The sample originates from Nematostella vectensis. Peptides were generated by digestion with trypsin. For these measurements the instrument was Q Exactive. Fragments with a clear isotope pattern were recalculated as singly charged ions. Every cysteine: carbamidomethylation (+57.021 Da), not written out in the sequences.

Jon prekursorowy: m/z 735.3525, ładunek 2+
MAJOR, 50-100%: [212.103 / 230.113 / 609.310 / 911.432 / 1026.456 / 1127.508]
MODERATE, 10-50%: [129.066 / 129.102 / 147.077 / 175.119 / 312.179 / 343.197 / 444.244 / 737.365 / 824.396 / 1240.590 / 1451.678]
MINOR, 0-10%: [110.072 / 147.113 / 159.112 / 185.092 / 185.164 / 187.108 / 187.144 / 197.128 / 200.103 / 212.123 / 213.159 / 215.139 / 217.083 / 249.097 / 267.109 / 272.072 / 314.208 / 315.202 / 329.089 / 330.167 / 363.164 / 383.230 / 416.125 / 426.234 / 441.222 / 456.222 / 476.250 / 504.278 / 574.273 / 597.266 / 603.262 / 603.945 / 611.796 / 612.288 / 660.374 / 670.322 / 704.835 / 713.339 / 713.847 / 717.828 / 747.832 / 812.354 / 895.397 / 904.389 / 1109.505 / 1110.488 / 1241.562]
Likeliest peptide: (carb)-SVLTDSSQPAEHR (confidence 0.90)
Modifications: carbamylation on the N-terminus | Molecular formula: C59H96N20O24 | Mass error: -0.1 ppm | Share of listed intensity explained: 82% | Bond coverage: 10 of 12 | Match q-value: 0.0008 | From protein: Uncharacterized protein (NEMVEDRAFT_v1g245614, A7SJ78) | Organism: Nematostella vectensis | Residues the ladder does not order: S1-V2, P9-A10
Annotated peaks: 175.12 -> y1, 312.18 -> y2, 441.22 -> y3, 609.31 -> y5, 737.37 -> y6, 824.40 -> y7, 911.43 -> y8, 456.22 -> y8^2+, 1026.46 -> y9, 1127.51 -> y10, 1240.59 -> y11, 230.11 -> b2, 343.20 -> b3, 444.24 -> b4, 1109.51 -> y10-H2O, 1110.49 -> y10-NH3, 611.80 -> y11-H2O^2+, 612.29 -> y11-NH3^2+, 212.10 -> b2-H2O, 426.23 -> b4-H2O, 315.20 -> a3, 185.16 -> int VL-CO, 187.14 -> int LT-CO, 197.13 -> int LT-H2O, 213.16 -> int VL, 215.14 -> int LT, 217.08 -> int TD, 249.10 -> int EH-H2O, 267.11 -> int EH, 314.21 -> int VLT, 330.17 -> int LTD, 110.07 -> Imm-H